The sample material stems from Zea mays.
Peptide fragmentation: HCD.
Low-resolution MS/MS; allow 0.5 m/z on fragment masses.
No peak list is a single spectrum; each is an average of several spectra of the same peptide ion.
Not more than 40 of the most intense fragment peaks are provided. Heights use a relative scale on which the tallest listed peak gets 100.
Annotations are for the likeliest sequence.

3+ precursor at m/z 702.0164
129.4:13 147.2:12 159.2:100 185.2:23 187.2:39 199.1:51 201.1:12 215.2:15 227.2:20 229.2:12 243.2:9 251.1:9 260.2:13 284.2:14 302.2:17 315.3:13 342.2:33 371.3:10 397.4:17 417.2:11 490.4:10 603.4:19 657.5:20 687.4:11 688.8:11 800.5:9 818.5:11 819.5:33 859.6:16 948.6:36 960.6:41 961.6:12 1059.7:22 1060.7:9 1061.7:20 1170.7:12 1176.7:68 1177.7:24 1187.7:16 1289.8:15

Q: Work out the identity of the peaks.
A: immonium W at 159.2 | y3++ at 199.1 | y8+ at 960.6 | b2+ at 187.2 | y9+ at 1059.7 | y5+ at 657.5 | b6+ at 603.4 | y3+ at 397.4 | b3+ at 302.2 | y10+ at 1187.7 | y7+ at 859.6 | b3-H2O+ at 284.2 | y2+ at 260.2 | y8+ 13C at 961.6 | y1+ at 147.2 | y10-NH3+ at 1170.7 | b4-H2O+ at 371.3 | y9+ 13C at 1060.7 | y2-NH3+ at 243.2

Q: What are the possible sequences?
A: SVDSVDWQQVTSDFLHLK [99%]

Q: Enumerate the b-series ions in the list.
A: b2, b3 and b6.

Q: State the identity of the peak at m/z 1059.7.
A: At m/z 1059.7: y9+, corresponding to the last 9 residues (VTSDFLHLK), charge 1+.

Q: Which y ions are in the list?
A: y1, y2, y3, y5, y7, y8, y9 and y10.

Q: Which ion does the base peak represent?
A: m/z 159.2, ion immonium W, the immonium ion of tryptophan.